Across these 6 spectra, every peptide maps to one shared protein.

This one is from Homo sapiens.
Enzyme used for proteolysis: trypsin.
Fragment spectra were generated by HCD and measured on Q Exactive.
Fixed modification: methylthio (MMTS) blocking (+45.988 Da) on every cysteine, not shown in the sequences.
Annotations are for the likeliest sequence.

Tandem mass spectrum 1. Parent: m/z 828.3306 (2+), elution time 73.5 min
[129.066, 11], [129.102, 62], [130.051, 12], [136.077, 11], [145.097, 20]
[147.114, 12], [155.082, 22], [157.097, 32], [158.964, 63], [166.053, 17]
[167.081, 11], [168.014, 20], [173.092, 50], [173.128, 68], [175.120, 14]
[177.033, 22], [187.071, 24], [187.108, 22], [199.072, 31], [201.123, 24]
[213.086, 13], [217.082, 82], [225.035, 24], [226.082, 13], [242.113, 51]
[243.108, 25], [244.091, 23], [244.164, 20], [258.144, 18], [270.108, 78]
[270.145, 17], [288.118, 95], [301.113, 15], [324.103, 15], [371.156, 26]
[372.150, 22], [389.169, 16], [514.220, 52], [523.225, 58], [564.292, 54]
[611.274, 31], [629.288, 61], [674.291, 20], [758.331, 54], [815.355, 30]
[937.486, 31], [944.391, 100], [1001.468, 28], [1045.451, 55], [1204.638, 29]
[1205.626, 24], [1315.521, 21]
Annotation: 129.07 b2, 168.01 y1, 225.04 y2, 226.08 b3-NH3, 243.11 b3, 258.14 internal TVG, 270.11 internal GET-H2O, 288.12 internal GET, 301.11 internal GNE, 324.10 y3, 372.15 b4, 389.17 internal TADT, 514.22 b10-H2O 2+, 523.23 b10 2+, 611.27 b6-H2O, 629.29 b6, 758.33 b7, 815.36 b8, 944.39 b9, 1045.45 b10, 1315.52 b13-NH3
Best candidate: AGNEKEEGETADTVGC
Assignment confidence: secure, 99%

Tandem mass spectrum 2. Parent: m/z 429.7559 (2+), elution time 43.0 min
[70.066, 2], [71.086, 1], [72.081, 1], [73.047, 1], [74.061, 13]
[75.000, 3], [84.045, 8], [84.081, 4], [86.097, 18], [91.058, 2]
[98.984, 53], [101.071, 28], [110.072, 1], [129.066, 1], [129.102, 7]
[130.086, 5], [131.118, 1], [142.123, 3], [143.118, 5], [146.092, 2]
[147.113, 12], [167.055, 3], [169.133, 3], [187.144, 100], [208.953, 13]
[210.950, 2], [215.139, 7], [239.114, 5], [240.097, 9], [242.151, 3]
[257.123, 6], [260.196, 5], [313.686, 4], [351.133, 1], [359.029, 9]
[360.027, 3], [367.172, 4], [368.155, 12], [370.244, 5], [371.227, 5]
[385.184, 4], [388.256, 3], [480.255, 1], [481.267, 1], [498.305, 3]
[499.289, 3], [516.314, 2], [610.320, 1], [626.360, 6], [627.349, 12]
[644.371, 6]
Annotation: 74.06 a1, 84.05 imm Q-NH3, 84.08 imm K-NH3, 86.10 imm L/I, 101.07 imm Q, 129.10 y1-H2O, 130.09 y1-NH3, 147.11 y1, 187.14 a2, 215.14 b2, 242.15 internal LQ, 257.12 internal QQ, 260.20 y2, 370.24 y3-H2O, 371.23 y3-NH3, 385.18 internal QQQ, 388.26 y3, 498.31 y4-H2O, 499.29 y4-NH3, 516.31 y4, 627.35 y5-NH3, 644.37 y5
Best candidate: TLQQQLK
Assignment confidence: secure, 99%

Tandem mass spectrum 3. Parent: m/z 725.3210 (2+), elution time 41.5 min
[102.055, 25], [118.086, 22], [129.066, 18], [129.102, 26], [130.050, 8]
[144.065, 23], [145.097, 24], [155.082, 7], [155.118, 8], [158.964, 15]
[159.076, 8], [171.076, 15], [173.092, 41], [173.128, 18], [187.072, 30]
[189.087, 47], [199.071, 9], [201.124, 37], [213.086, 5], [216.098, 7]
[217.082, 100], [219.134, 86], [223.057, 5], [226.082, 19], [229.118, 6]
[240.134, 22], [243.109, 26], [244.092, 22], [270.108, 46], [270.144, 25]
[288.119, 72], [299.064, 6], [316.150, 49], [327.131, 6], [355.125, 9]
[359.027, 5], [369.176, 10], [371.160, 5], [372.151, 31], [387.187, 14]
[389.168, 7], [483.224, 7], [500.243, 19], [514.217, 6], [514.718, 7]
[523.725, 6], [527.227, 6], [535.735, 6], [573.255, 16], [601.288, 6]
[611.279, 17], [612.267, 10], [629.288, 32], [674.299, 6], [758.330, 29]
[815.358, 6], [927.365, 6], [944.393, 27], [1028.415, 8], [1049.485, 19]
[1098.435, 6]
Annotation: 102.06 imm E, 118.09 y1, 129.07 b2, 145.10 internal TA-CO, 155.08 internal TA-H2O, 159.08 internal EG-CO, 173.09 internal TA, 187.07 internal EG, 189.09 internal DT-CO, 199.07 internal DT-H2O, 201.12 y2-H2O, 216.10 internal NE-CO, 217.08 internal DT, 219.13 y2, 226.08 b3-NH3, 243.11 b3, 244.09 internal NE, 270.11 internal GET-H2O, 288.12 internal GET, 316.15 y3-H2O, 355.13 b4-NH3, 371.16 b7-NH3 2+, 372.15 b4, 387.19 y4-H2O, 389.17 internal TADT, 483.22 b5-NH3, 500.24 b5, 514.22 b10-H2O 2+, 514.72 b10-H2O 2+ isotope, 611.28 b6-H2O, 612.27 b6-NH3, 629.29 b6, 674.30 y7-H2O, 758.33 b7, 815.36 b8, 927.37 b9-NH3, 944.39 b9, 1028.42 b10-NH3
Best candidate: AGNEKEEGETADTV
Assignment confidence: secure, 99%

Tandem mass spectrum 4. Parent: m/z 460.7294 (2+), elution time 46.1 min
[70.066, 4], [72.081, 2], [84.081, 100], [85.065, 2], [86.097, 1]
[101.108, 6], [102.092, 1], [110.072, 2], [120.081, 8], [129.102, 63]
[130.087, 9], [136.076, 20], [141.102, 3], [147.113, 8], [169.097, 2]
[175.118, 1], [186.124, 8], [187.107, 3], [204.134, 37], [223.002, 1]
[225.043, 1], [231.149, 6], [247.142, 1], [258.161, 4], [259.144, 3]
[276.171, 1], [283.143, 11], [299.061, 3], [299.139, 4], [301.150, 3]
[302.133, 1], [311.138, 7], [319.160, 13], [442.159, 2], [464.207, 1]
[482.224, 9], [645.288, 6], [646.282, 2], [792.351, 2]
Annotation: 84.08 imm K-NH3, 101.11 a1, 120.08 imm F, 129.10 y1-H2O, 130.09 y1-NH3, 136.08 imm Y, 147.11 y1, 186.12 y2-H2O, 187.11 y2-NH3, 204.13 y2, 258.16 b2-H2O, 259.14 b2-NH3, 276.17 b2, 301.15 y3-H2O, 302.13 y3-NH3, 319.16 y3, 442.16 internal YYD, 482.22 y4, 645.29 y5, 792.35 y6
Best candidate: KFYYDGK
Assignment confidence: secure, 99%

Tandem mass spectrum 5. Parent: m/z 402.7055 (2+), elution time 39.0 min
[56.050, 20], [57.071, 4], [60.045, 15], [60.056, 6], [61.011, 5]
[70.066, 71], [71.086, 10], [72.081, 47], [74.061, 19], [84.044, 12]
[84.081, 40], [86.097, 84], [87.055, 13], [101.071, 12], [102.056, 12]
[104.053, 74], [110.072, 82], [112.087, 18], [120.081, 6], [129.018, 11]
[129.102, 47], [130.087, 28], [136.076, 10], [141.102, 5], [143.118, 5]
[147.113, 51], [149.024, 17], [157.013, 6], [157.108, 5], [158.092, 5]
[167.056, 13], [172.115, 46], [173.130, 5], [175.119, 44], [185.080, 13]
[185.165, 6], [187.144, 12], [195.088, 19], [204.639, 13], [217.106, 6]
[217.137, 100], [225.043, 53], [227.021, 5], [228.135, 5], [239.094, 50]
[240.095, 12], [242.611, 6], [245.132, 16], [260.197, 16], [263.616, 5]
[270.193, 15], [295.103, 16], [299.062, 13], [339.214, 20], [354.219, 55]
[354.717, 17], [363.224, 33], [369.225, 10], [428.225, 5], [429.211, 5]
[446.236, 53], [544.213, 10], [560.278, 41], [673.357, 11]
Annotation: 60.05 imm S, 70.07 imm P, 86.10 imm L/I, 87.06 imm N, 104.05 imm M, 112.09 imm R-NH3, 157.11 y1-H2O, 158.09 y1-NH3, 175.12 y1, 217.14 a2, 245.13 b2, 428.23 y4-H2O, 429.21 y4-NH3, 446.24 y4, 560.28 y5, 673.36 y6
Best candidate: MLNPSSR
Assignment confidence: probable, 95%

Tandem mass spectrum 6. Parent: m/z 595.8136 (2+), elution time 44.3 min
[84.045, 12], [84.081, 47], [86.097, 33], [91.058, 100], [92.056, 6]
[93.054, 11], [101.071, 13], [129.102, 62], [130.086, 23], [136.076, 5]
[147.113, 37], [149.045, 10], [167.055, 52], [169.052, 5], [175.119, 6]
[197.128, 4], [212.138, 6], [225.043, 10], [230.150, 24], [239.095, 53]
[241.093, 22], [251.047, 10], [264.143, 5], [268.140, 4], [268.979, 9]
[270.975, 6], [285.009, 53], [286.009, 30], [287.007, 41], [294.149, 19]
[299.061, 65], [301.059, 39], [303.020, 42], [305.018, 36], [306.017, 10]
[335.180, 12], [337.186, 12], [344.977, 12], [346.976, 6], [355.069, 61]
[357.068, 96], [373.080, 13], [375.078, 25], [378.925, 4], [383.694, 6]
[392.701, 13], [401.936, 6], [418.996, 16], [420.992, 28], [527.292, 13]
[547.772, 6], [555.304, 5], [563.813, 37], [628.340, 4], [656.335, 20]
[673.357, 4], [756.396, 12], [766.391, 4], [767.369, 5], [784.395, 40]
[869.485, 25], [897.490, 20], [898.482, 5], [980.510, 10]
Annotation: 84.05 imm E-H2O, 84.08 imm K-NH3, 86.10 imm L/I, 101.07 a1, 129.10 y1-H2O, 130.09 y1-NH3, 147.11 y1, 230.15 y2-CH4SO, 268.14 b2-NH3, 294.15 y2, 383.69 b6-H2O 2+, 392.70 b6 2+, 527.29 b4, 563.81 prec-CH4SO 2+, 628.34 a5, 656.34 b5, 756.40 a6, 766.39 b6-H2O, 767.37 b6-NH3, 784.40 b6, 869.49 a7, 897.49 b7, 980.51 b8-CH4SO
Best candidate: QRLEEQLM(+15.99)K
Assignment confidence: secure, 99%

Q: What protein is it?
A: DNA topoisomerase 1 (TOP1, P11387).

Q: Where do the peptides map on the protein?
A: KFYYDGK (239-245), MLNPSSR (428-434), AGNEKEEGETADTV (489-502), AGNEKEEGETADTVGC (489-504), TLQQQLK (597-603), QRLEEQLMK (692-700).

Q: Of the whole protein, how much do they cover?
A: 6% coverage, from 46 of 765 residues.